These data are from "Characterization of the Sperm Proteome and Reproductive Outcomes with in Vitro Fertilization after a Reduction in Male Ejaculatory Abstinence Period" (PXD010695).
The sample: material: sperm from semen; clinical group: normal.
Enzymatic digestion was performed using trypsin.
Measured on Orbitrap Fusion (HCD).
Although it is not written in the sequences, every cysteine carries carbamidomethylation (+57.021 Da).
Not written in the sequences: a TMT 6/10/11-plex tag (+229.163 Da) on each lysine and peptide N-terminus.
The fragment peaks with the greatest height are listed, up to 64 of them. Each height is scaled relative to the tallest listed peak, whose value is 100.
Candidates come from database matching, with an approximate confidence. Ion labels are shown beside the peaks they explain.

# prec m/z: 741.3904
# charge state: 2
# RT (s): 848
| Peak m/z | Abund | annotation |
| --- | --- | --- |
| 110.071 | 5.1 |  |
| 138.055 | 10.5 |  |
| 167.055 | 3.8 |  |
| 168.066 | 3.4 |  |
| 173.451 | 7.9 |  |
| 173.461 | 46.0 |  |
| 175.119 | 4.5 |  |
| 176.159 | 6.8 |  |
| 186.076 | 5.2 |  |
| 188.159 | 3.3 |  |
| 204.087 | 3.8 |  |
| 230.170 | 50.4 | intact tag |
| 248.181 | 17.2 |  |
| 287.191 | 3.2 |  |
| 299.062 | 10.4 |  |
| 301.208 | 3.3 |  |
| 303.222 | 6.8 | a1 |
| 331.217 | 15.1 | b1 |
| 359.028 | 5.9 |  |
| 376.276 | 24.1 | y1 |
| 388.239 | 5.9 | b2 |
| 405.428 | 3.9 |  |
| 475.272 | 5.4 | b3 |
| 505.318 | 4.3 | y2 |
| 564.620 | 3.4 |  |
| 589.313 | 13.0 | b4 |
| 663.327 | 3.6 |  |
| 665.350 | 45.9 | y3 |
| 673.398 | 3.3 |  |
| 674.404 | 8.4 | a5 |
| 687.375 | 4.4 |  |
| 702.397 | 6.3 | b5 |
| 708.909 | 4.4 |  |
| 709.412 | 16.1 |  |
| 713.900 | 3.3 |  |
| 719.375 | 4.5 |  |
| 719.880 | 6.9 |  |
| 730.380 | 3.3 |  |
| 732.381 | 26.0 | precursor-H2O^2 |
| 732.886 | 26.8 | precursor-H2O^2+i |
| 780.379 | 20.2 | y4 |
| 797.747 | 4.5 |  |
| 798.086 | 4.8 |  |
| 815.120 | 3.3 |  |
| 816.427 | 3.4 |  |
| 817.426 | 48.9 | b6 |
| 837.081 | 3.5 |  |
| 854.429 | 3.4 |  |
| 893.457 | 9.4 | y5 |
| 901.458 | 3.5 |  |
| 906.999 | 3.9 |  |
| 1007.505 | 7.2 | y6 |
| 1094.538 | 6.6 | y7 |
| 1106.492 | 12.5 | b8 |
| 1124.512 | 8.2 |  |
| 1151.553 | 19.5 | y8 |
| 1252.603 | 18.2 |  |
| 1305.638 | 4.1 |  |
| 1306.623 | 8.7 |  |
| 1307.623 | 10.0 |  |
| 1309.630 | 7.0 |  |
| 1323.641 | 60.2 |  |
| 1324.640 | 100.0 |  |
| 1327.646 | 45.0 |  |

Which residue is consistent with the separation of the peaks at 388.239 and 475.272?
Measured gap 87.033 versus residue mass 87.032: a match to serine (S).

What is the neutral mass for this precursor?
Taking the proton mass 1.00728 off the m/z and then multiplying by 2 gives 1480.766 Da.

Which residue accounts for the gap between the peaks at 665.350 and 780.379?
Peak-to-peak difference 115.029; matches aspartate (D), residue mass 115.027.

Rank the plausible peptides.
TGSNIDCEK - high, 99%

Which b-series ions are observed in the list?
b1, b2, b3, b4, b5, b6 and b8.